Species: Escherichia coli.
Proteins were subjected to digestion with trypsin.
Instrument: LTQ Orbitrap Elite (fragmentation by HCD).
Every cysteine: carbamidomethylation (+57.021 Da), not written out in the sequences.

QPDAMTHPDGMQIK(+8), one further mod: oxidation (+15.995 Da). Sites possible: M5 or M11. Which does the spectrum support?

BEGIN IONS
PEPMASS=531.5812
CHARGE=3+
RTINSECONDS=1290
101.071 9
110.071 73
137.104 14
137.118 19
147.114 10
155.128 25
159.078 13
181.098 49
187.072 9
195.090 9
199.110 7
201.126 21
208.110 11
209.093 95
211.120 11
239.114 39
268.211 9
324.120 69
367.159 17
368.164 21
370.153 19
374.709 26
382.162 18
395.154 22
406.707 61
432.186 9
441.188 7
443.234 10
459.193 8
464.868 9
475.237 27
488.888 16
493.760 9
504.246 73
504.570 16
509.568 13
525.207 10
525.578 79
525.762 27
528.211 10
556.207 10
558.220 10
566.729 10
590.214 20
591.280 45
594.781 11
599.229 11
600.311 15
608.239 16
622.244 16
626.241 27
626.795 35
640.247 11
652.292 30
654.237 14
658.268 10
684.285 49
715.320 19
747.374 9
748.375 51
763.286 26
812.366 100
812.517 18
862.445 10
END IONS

With the modification at M11, the peptide reads QPDAMTHPDGM(ox)QIK(+8). Looking at y(7)^2 at 406.707, y(8)^2 at 475.237 and y(9)^2 at 525.762, the match is with M11, not with M5.

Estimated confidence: secure
Interpreted peaks:
ion	m/z
y(1)	155.13
y(2)	268.21
y(5)	600.31
y(7)^2	406.71
y(8)^2	475.24
y(9)^2	525.76
y(10)^2	591.28
y(11)^2	626.80
y(13)^3	488.89
b(11)^2	599.23
y(1)-18	137.12
y(7)-64^2	374.71
y(8)-64^2	443.23
y(9)-64^2	493.76
b(2)-18	208.11
b(2)-17	209.09
b(3)-17	324.12
b(4)-17	395.15
b(5)-18	525.21
b(6)-18	626.24
b(7)-18^2	382.16
b(11)-18^2	590.21
a(1)	101.07
precursor-18^3	525.58
internal-DA-28	159.08
internal-DA	187.07
internal-TH-28	211.12
internal-TH	239.11
internal-MTH	370.15
internal-AMTH	441.19
Imm-H	110.07